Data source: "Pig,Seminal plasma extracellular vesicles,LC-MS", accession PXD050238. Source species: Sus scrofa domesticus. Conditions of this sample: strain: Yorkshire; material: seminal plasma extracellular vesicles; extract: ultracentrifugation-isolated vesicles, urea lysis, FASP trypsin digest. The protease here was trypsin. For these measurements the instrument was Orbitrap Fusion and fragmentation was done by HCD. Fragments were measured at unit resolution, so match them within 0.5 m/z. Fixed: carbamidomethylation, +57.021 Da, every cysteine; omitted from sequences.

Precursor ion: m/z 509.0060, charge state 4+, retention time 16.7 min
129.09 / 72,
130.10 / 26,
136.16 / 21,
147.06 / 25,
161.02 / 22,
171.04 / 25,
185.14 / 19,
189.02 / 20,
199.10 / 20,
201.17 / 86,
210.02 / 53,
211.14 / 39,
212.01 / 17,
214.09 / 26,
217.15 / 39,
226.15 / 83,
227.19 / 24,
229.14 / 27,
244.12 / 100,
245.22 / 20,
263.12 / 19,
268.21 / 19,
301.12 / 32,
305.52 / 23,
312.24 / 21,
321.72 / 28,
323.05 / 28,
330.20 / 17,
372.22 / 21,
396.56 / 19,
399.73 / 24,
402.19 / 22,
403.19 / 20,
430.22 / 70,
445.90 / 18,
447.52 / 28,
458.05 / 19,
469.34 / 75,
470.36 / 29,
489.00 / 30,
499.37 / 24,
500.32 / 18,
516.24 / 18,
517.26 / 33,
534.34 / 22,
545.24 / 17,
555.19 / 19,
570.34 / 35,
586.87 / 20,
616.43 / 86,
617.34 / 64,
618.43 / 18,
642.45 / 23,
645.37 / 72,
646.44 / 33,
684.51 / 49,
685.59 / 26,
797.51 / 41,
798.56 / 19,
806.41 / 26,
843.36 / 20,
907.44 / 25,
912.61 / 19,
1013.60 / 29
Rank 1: GRSESQM(+15.99)DITDINTPKPK
Estimated confidence: 0.99
Molecular formula: C83H141N25O32S
Theoretical neutral mass: 2031.9895 Da
Precursor error: +2.6 ppm
Backbone bonds with an ion: 15 of 17
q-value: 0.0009
Precursor neutral mass: 2031.995 Da
Ions assigned: y(2) 244.12 | y(2)-H2O 226.15 | y(4) 469.34 | y(1)-H2O 129.09 | b(6) 645.37 | b(4) 430.22 | y(6) 684.51 | y(7) 797.51 | y(5) 570.34 | b(6) iso1 646.44 | b(5) 517.26 | b(3) 301.12 | y(4) iso1 470.36 | y(9) 1013.60 | y(6) iso1 685.59 | b(2) 214.09 | y(1) 147.06 | b(8) 907.44 | a(4) 402.19 | y(3) 372.22 | y(8) 912.61 | y(7) iso1 798.56